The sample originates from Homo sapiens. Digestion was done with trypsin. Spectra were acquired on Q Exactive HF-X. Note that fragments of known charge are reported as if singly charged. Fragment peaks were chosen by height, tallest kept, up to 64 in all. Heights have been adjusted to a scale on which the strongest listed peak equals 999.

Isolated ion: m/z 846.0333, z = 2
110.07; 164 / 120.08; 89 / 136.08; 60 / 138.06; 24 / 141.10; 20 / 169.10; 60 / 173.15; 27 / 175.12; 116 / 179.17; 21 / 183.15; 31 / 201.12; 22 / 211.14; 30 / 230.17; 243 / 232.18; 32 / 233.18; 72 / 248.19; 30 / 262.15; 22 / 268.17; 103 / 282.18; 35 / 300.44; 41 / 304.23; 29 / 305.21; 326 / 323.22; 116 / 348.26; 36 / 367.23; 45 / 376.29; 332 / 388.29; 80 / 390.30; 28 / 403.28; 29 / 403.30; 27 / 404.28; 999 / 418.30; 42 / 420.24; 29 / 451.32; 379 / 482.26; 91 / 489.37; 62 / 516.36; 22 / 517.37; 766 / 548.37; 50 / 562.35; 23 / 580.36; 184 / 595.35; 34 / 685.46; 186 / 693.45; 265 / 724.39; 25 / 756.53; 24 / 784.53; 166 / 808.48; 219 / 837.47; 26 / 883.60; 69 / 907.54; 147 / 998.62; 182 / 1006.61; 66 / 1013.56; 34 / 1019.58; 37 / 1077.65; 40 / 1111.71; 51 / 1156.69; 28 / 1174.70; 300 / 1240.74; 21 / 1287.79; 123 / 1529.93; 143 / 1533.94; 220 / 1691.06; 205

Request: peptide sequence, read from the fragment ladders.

The precursor has m/z 846.0333 and charge 2+, which gives a neutral mass of 1690.052 Da.

y series from the C-terminal end, starting value H2O + H+ (19.018):
y1 451.32: +432.30 = K(+304.21)
y2 580.36: +129.04 = E
y3 693.45: +113.09 = L/I
y4 808.48: +115.03 = D
y5 907.54: +99.06 = V
y6 1006.61: +99.07 = V
y7 1077.65: +71.04 = A
y8 1174.70: +97.05 = P
y9 1287.79: +113.09 = L/I
Last y ion to whole peptide (MH+): 403.27 = V with the terminal +304.21

b series from the N-terminal end, starting value H+ (1.007):
b1 404.28: +403.27 = V with the terminal +304.21
b2 517.37: +113.09 = L/I
b4 685.46: +168.09 = a gap that could be A + P
b5 784.53: +99.07 = V
b6 883.60: +99.07 = V
b7 998.62: +115.02 = D
b8 1111.71: +113.09 = L/I
b9 1240.74: +129.03 = E
Subtract the last b ion from the whole peptide (MH+, less water): 432.31 = K(+304.21)

(+304.21)-VLPAVVDIEK(+304.21) matches; calculated mass 1690.053 Da. Caveat: nothing in these steps tells L from I.

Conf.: 99%
Peaks accounted for: 141.10 int(PA-CO), 169.10 int(PA), 183.15 int(LP-CO), 211.14 int(LP), 268.17 int(PAV), 282.18 int(LPA), 305.21 whole tag, 367.23 int(PAVV), 376.29 a1, 404.28 b1, 451.32 y1, 482.26 int(PAVVD), 489.37 a2, 517.37 b2, 562.35 y2-H2O, 580.36 y2, 595.35 int(PAVVDI), 685.46 b4, 693.45 y3, 756.53 a5, 784.53 b5, 808.48 y4, 883.60 b6, 907.54 y5, 998.62 b7, 1006.61 y6, 1077.65 y7, 1111.71 b8, 1156.69 y8-H2O, 1174.70 y8, 1240.74 b9, 1287.79 y9, 1691.06 precursor